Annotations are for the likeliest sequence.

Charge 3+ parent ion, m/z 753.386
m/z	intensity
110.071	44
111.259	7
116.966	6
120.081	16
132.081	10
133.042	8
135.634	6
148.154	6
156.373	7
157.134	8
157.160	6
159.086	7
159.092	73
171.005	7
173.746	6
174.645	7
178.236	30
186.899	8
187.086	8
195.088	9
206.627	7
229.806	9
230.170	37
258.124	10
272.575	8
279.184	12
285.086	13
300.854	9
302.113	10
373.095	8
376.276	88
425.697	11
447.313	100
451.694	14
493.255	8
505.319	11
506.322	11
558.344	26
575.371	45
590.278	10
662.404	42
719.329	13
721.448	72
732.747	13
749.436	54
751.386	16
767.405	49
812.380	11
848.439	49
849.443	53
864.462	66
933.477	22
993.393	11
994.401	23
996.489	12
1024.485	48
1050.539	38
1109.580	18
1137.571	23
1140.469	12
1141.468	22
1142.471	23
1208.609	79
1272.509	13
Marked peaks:
imm(H) 110.071
imm(C(cam)) 133.042
a2 157.134
imm(W) 159.092
HG internal 195.088
tag ion 230.170
AW internal 258.124
WD internal 302.113
y1 376.276
y2 447.313
y3-NH3 558.344
y3 575.371
y4 662.404
y5 749.436
b8 767.405
b9 864.462
a10 996.489
b10 1024.485
y7 1050.539
a11 1109.580
b11 1137.571
b12 1208.609
Likeliest peptide: LAVTTHGSPC(cam)LAWDSSQAK(tmt) - 99%
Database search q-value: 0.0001
Source protein: Prothrombin (F2, A0ABI7XSQ2)
Protein positions: 226-244
Precursor neutral mass: 2257.136 Da
Order not fixed by the main ion series: L1-S8, W13-D14

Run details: The origin of the sample is Felis catus. Sample details: material: kidney medulla. The protease here was trypsin. Mass spectrometer used: Orbitrap Fusion Lumos.